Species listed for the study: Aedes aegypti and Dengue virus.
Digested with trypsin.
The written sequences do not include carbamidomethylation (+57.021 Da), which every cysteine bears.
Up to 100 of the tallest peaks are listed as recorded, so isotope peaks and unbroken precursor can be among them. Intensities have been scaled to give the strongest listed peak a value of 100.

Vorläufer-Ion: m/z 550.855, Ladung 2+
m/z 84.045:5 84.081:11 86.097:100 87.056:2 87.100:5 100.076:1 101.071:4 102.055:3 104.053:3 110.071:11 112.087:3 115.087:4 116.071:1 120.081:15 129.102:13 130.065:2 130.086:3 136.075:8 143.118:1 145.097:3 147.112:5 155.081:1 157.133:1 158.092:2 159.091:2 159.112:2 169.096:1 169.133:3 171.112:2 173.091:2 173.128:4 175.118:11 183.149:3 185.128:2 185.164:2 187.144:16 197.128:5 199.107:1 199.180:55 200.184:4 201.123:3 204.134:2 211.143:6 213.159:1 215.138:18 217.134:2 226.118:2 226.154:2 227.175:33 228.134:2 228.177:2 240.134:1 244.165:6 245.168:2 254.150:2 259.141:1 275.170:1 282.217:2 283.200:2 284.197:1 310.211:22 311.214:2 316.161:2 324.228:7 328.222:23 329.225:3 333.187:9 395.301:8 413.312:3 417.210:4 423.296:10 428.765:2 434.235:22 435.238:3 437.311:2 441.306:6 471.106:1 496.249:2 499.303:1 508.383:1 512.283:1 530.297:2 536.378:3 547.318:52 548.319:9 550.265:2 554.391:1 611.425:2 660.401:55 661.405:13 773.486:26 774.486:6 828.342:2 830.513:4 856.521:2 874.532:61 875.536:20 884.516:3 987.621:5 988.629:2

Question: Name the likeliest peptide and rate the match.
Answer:
- LLTLIITGTR (0.99)

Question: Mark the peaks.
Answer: 175.118 -> y1+, 333.187 -> y3+, 434.235 -> y4+, 547.318 -> y5+, 660.401 -> y6+, 773.486 -> y7+, 874.532 -> y8+, 987.621 -> y9+, 227.175 -> b2+, 328.222 -> b3+, 441.306 -> b4+, 554.391 -> b5+, 158.092 -> y1-NH3+, 259.141 -> y2-NH3+, 316.161 -> y3-NH3+, 417.210 -> y4-NH3+, 530.297 -> y5-NH3+, 856.521 -> y8-H2O+, 428.765 -> y8-H2O++, 310.211 -> b3-H2O+, 423.296 -> b4-H2O+, 536.378 -> b5-H2O+, 199.180 -> a2+, 413.312 -> a4+, 187.144 -> internal-LT-CO, 197.128 -> internal-LT-H2O, 215.138 -> internal-LT, 86.097 -> imm(L/I), 112.087 -> imm(R-NH3), 87.100 -> imm(L/I) isotope, 200.184 -> a2+ isotope, 228.177 -> b2+ isotope, 311.214 -> b3-H2O+ isotope, 329.225 -> b3+ isotope, 435.238 -> y4+ isotope, 548.319 -> y5+ isotope, 661.405 -> y6+ isotope, 774.486 -> y7+ isotope, 875.536 -> y8+ isotope, 988.629 -> y9+ isotope

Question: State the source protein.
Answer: Annexin (AaeL_AAEL005417, A0A1S4FAS8, Aedes aegypti), residues 154 to 163; it is shared, with other genes numbering 1.

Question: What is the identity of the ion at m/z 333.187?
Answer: m/z 333.187 is y3+: the last 3 residues (GTR), charge 1+.

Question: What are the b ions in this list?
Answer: b2, b3, b4 and b5.

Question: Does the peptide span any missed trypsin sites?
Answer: Zero.